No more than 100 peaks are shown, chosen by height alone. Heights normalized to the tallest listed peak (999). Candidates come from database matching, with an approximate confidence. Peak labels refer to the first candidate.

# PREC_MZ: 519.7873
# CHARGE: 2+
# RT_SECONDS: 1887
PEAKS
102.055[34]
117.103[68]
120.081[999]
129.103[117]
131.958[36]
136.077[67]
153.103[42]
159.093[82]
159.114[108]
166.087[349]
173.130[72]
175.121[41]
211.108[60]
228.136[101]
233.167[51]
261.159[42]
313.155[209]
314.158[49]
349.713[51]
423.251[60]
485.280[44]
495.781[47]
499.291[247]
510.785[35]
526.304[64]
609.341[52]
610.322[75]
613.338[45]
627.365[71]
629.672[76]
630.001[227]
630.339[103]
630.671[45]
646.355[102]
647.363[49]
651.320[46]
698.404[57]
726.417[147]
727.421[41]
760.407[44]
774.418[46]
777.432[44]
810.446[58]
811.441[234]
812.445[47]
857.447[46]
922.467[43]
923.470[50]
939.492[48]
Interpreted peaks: 166.087 [y(1) +F], 313.155 [y(2) +F], 811.441 [y(7)], 939.492 [y(8) +Q], 228.136 [b(2) +VQ], 485.280 [b(4) +KE], 613.338 [b(6) +GA], 726.417 [b(7) +L], 922.467 [y(8)-NH3], 211.108 [b(2)-NH3], 510.785 [p-H2O(2+)], 102.055 [imm(E)], 120.081 [imm(F)], 314.158 [y(2) 13C], 727.421 [b(7) 13C], 812.445 [y(7) 13C], 923.470 [y(8)-NH3 13C]
Ranking:
1) VQKEGALFF	secure
Theoretical neutral mass: 1037.5546 Da
Error: +5.3 ppm
Cleavages seen: 6 of 8
From protein: Putative adenylylsulfate reductase-associated electron transfer protein QmoB (SAMN02745219_03060, A0A1M6L585)
Precursor neutral mass: 1037.560 Da

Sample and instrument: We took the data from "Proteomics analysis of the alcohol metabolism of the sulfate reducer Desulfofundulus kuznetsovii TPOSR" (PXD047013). Source species: Desulfofundulus sp. TPOSR. Sample conditions: strain: TPOSR (DSM 110707); genome: GCF_011393055.1; material: cells; treatment: methanol (20 mM) as electron donor; time: mid-exponential phase. Proteolytic enzyme: trypsin. The measurements used Orbitrap Exploris 480 as the mass spectrometer and HCD for fragmentation.